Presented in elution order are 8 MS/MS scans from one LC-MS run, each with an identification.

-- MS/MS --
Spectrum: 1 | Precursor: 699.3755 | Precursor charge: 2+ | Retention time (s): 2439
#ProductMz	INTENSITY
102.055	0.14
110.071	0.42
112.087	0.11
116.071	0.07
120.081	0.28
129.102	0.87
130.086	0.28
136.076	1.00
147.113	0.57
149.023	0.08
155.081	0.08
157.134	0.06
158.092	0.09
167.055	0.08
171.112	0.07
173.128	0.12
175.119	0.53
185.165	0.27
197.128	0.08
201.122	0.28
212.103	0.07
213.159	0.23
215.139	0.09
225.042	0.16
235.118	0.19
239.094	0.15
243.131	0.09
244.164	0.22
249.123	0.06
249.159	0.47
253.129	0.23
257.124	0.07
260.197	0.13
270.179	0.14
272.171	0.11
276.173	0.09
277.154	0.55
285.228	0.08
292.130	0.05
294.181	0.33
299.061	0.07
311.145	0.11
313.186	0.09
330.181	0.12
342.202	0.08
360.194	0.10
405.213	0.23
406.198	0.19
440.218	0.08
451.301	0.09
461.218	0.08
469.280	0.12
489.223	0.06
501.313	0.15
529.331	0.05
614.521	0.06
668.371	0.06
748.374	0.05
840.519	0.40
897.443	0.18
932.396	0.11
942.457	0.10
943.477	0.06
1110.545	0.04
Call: VLSRPDNDVNIR
Assignment confidence: 90%
Modifications: none | Calculated monoisotopic mass: 1396.7423 Da | Precursor mass error: -4.2 ppm | Bond coverage: 6 of 11 | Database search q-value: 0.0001 | Protein's organism: Schistosoma mansoni | Order taken from the database: V1-L2, S3-R4, P5-D6, N7-D8, V9-N10
What each peak is: y1 = 175.119; y4 = 501.313; y8 = 942.457; b2 = 213.159; b6 = 668.371; b8 = 897.443; b10 = 1110.545; y1-NH3 = 158.092; b8-H2O²⁺ = 440.218; a2 = 185.165; immonium R-NH3 = 112.087

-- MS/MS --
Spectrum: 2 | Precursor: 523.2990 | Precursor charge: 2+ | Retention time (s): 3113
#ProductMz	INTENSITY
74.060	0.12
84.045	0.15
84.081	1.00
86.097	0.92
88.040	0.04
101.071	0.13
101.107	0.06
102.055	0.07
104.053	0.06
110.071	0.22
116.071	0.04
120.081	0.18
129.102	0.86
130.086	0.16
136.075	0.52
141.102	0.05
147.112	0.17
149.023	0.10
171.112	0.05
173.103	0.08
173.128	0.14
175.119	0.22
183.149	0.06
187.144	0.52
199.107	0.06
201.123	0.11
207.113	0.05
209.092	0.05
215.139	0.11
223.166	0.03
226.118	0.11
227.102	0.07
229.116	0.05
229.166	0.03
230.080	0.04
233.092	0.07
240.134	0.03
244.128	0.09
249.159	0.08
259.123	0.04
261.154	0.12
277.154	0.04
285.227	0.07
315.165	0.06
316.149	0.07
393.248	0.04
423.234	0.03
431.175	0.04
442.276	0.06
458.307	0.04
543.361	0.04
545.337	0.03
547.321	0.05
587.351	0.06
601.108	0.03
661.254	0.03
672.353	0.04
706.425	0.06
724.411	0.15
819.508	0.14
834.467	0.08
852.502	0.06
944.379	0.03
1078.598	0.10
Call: KDLSDLINK
Assignment confidence: 99%
Modifications: none | Calculated monoisotopic mass: 1044.5815 Da | Precursor mass error: +1.8 ppm | Bond coverage: 4 of 8 | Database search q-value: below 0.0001 | Protein's organism: Schistosoma mansoni | Order taken from the database: K1-D2, L3-L6
What each peak is: y1 = 147.112; y2 = 261.154; b2 = 244.128; b6 = 672.353; y1-H2O = 129.102; y1-NH3 = 130.086; b2-H2O = 226.118; b2-NH3 = 227.102; a1 = 101.107; internal-DLS = 316.149; internal-DLSD = 431.175; immonium K-NH3 = 84.081; immonium L/I = 86.097; immonium D = 88.040
Looks chimeric with: TLYNPEKHEILGR [z=3] - y1 = 175.119; b2 = 215.139; y4 = 458.307; y5 = 587.351; y6 = 724.411; y7 = 852.502; y9 = 1078.598

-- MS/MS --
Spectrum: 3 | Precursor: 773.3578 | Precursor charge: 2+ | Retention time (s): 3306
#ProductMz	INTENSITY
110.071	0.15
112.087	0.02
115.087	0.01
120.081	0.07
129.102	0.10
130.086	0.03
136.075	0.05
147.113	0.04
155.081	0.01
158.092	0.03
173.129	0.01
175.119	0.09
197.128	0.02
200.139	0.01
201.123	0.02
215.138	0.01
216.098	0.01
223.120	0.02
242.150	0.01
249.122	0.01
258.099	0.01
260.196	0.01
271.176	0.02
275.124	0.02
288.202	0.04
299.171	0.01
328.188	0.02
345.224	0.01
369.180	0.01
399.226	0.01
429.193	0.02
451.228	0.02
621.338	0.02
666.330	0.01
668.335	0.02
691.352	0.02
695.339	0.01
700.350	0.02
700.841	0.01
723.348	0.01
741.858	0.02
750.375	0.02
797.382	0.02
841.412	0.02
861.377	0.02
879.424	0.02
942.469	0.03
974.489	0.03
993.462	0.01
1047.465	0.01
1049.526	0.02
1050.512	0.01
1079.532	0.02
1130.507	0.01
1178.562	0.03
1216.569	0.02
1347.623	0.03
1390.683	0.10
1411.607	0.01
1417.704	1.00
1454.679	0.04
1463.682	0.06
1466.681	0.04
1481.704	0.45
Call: M(ox)REGIEEYSM(ox)LR
Assignment confidence: 90%
Modifications: oxidation on M1 and oxidation on M10 | Calculated monoisotopic mass: 1544.6963 Da | Precursor mass error: +3.1 ppm | Bond coverage: 3 of 11 | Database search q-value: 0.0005 | Protein's organism: Schistosoma mansoni | Order taken from the database: M1-E7, Y8-M10
What each peak is: y1 = 175.119; y2 = 288.202; b7 = 861.377; y1-NH3 = 158.092; y2-NH3 = 271.176; y5-CH4SO = 621.338; y6-CH4SO = 750.375; y7-CH4SO = 879.424; y9-CH4SO = 1049.526; y10-CH4SO = 1178.562; b6-CH4SO = 668.335; b7-CH4SO = 797.382; immonium R-NH3 = 112.087; immonium Y = 136.075

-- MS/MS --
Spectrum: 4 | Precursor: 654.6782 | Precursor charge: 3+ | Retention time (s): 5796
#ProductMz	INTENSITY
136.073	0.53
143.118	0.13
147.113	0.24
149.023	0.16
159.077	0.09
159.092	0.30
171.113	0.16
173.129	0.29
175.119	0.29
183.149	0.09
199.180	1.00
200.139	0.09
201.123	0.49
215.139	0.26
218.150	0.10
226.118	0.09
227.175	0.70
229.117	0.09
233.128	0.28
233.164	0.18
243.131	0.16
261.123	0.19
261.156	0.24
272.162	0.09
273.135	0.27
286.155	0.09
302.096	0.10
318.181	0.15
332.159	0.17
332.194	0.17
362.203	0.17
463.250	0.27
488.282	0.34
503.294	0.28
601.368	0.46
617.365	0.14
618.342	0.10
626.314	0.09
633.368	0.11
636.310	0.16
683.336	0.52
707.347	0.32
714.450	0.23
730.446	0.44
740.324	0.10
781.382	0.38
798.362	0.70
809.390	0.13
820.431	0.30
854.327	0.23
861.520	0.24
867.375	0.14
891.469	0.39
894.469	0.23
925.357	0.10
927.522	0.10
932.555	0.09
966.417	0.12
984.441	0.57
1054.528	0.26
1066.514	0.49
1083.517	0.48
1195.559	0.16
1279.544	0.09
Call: SSILNLLESNPETQAFAK
Assignment confidence: 90%
Modifications: none | Calculated monoisotopic mass: 1961.0106 Da | Precursor mass error: +1.1 ppm | Bond coverage: 5 of 17 | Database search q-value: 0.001 | Order taken from the database: N5-N10, P11-F16
What each peak is: y1 = 147.113; y2 = 218.150; y8 = 891.469; y14²⁺ = 781.382; y16²⁺ = 894.469; y2-H2O = 200.139; y2-NH3 = 201.123; b10-NH3 = 1054.528

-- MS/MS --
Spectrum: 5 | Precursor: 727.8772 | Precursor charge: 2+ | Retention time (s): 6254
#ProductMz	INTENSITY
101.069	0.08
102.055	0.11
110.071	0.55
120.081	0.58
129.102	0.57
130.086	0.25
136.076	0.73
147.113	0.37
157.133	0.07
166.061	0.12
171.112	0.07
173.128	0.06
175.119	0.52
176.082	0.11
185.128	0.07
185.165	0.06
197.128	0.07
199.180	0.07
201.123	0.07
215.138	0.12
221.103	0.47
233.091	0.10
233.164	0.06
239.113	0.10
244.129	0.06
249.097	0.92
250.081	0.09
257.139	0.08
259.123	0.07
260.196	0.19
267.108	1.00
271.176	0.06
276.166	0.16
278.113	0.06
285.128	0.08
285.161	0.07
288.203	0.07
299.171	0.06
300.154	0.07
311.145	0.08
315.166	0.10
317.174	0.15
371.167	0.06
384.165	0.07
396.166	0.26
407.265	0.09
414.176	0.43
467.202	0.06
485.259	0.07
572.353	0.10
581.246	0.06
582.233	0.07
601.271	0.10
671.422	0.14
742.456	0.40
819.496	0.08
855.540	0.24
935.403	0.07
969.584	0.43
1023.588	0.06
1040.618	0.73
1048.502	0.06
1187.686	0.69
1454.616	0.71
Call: YNDDKDIALFLK
Assignment confidence: 99%
Modifications: none | Calculated monoisotopic mass: 1453.7453 Da | Precursor mass error: -3.7 ppm | Bond coverage: 6 of 11 | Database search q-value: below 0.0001 | Protein's organism: Schistosoma mansoni | Order taken from the database: Y1-N2, D3-K5, D6-A8
What each peak is: y1 = 147.113; y2 = 260.196; y3 = 407.265; y7 = 819.496; b2 = 278.113; b8 = 935.403; b9 = 1048.502; y1-H2O = 129.102; y1-NH3 = 130.086; immonium F = 120.081; immonium Y = 136.076
Looks chimeric with: EHFANLAVNAVLR [z=2] - y1 = 175.119; b2 = 267.108; y2 = 288.203; b3 = 414.176; y5 = 572.353; y6 = 671.422; y7 = 742.456; y8 = 855.540; y9 = 969.584; y10 = 1040.618; y11 = 1187.686

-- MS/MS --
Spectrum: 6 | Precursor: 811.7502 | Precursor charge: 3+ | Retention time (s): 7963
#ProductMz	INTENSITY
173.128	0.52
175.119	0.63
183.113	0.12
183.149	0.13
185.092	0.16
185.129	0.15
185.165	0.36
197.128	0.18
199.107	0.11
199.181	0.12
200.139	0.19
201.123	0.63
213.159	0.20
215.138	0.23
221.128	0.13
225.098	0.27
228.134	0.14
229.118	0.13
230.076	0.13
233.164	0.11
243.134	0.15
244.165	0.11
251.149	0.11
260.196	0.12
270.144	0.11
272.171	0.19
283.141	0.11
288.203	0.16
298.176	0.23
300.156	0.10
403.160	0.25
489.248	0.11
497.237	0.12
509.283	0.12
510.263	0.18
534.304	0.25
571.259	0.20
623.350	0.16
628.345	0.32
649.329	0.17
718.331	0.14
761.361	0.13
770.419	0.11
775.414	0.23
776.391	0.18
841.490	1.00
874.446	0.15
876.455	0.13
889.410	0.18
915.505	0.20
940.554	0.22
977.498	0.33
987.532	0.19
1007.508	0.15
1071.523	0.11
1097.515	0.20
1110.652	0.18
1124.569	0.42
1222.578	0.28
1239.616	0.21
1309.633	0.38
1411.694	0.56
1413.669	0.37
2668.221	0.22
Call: HSATLIFLHGLGDTGHGWSDALK
Assignment confidence: 90%
Modifications: none | Calculated monoisotopic mass: 2432.2237 Da | Precursor mass error: +2.1 ppm | Bond coverage: 8 of 22 | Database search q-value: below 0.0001 | Order taken from the database: H1-S2, A3-L5, L8-H9, G10-D13, T14-H16, G17-A21, L22-K23
What each peak is: y2 = 260.196; y7 = 776.391; y10 = 1071.523; y14 = 1413.669; b2 = 225.098; b5 = 510.263; b6 = 623.350; b7 = 770.419

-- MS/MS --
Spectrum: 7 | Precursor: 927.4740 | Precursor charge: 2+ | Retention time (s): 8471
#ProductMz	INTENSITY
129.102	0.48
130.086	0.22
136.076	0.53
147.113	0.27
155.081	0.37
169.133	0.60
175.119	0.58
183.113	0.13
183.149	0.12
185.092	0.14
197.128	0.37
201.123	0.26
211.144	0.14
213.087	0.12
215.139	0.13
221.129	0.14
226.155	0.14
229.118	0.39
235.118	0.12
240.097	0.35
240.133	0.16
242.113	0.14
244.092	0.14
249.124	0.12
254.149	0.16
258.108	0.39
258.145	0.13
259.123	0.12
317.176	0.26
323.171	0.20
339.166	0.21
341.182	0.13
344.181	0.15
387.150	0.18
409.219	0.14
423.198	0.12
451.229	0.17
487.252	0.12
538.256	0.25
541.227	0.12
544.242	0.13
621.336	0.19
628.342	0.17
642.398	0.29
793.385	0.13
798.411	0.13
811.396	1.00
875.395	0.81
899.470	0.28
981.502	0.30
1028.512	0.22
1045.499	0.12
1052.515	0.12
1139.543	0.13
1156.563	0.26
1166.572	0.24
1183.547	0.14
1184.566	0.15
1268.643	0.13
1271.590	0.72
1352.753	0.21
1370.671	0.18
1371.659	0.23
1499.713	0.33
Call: GPVSVAINAGLPSFSM(ox)YK
Assignment confidence: 90%
Modifications: oxidation on M16 | Calculated monoisotopic mass: 1852.9393 Da | Precursor mass error: -3.2 ppm | Bond coverage: 7 of 17 | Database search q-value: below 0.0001 | Protein's organism: Schistosoma mansoni | Order taken from the database: G1-P2, V5-A9, G10-L11, P12-F14, S15-Y17
What each peak is: y1 = 147.113; y4 = 544.242; y7 = 875.395; y9 = 1045.499; b2 = 155.081; b3 = 254.149; b4 = 341.182; y1-H2O = 129.102; y1-NH3 = 130.086; y7-CH4SO = 811.396; y9-CH4SO = 981.502; b4-H2O = 323.171; a3 = 226.155; immonium Y = 136.076
Looks chimeric with: EQVEVDQETFIESFR [z=2] - y1 = 175.119; b2 = 258.108; y3 = 409.219; y6 = 798.411; y9 = 1156.563; y10 = 1271.590

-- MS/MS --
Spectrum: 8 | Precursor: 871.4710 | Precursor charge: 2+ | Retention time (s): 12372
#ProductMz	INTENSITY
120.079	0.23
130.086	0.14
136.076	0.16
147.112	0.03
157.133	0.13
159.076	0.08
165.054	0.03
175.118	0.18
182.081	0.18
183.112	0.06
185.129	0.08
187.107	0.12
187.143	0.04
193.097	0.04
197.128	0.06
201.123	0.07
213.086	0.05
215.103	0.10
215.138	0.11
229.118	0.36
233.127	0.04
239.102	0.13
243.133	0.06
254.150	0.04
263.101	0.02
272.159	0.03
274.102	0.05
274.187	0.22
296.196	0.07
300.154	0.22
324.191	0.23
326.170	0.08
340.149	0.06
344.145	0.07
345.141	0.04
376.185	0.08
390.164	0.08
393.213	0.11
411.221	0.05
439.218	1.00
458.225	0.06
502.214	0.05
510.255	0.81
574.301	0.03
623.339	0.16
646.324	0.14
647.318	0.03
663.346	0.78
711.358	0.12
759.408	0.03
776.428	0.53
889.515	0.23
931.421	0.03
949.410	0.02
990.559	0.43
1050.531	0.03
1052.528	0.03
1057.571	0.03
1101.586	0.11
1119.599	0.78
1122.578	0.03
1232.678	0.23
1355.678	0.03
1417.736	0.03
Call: (pyro)-QVIDAIETILPYEVR
Assignment confidence: 99%
Modifications: cyclisation to pyroglutamate on the N-terminus | Calculated monoisotopic mass: 1740.9298 Da | Precursor mass error: -1.4 ppm | Bond coverage: 10 of 14 | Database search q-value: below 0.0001 | Protein's organism: Schistosoma mansoni | Order taken from the database: Q1-I3, P11-E13
What each peak is: y1 = 175.118; y2 = 274.187; y5 = 663.346; y6 = 776.428; y7 = 889.515; y8 = 990.559; y9 = 1119.599; y10 = 1232.678; b3 = 324.191; b4 = 439.218; b5 = 510.255; b6 = 623.339; y5-NH3 = 646.324; y6-NH3 = 759.408; y9-H2O = 1101.586; b2-H2O = 193.097; a2 = 183.112; a3 = 296.196; a4 = 411.221; internal-AI-CO = 157.133; internal-AI = 185.129; internal-TI-CO = 187.143; internal-TI-H2O = 197.128; internal-ID-CO = 201.123; internal-TI = 215.138; internal-ID = 229.118; internal-IE = 243.133; internal-IDA = 300.154; internal-PYE = 390.164; immonium Y = 136.076

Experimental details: Material from Schistosoma mansoni was analysed. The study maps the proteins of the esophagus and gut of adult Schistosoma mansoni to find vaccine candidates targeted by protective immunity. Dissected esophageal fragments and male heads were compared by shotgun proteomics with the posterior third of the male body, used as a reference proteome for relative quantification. The digest was prepared with trypsin.